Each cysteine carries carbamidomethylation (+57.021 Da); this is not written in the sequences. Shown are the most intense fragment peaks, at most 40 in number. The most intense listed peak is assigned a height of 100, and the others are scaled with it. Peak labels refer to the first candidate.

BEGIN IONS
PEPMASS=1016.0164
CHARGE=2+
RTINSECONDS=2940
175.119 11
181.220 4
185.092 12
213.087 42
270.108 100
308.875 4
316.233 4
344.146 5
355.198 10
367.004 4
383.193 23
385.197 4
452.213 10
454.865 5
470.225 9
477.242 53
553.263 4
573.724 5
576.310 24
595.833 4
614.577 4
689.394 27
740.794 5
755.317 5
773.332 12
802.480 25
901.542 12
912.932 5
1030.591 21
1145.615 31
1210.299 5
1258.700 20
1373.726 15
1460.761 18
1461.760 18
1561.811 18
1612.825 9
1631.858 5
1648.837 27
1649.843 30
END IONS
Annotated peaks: y1 at 175.12, y5 at 477.24, y6 at 576.31, y7 at 689.39, y8 at 802.48, y9 at 901.54, y10 at 1030.59, y11 at 1145.62, y12 at 1258.70, y13 at 1373.73, y14 at 1460.76, y15 at 1561.81, y16 at 1648.84, b2 at 213.09, b3 at 270.11, b4 at 383.19, b5 at 470.23, b8 at 773.33, b5-18 at 452.21, b6-18 at 553.26, b8-18 at 755.32, a2 at 185.09, a4 at 355.20, internal-DID at 344.15, y14 isotope at 1461.76, y16 isotope at 1649.84
Ranked matches: {"[Delta:H(2)C(2)]-DAGLSTSDIDEVILVGGSTR": "fairly confident"}
Precursor error: +0.7 ppm
Share of listed intensity explained: 89%
Backbone bonds with an ion: 15 of 19
Source protein: Chaperone protein DnaK (dnaK, A5FGL1)
Protein positions: 320-339
Species: Flavobacterium johnsoniae
Observed mass: 2030.018 Da
Order not fixed by the main ion series: D1-A2, G16-T19

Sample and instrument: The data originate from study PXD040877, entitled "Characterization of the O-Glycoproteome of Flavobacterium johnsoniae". The specimen is from Flavobacterium johnsoniae UW101. Sample conditions: strain: UW101; extract: SDS-PAGE gel bands, trypsin digest. Protease: trypsin. Which instrument? Orbitrap Fusion Lumos.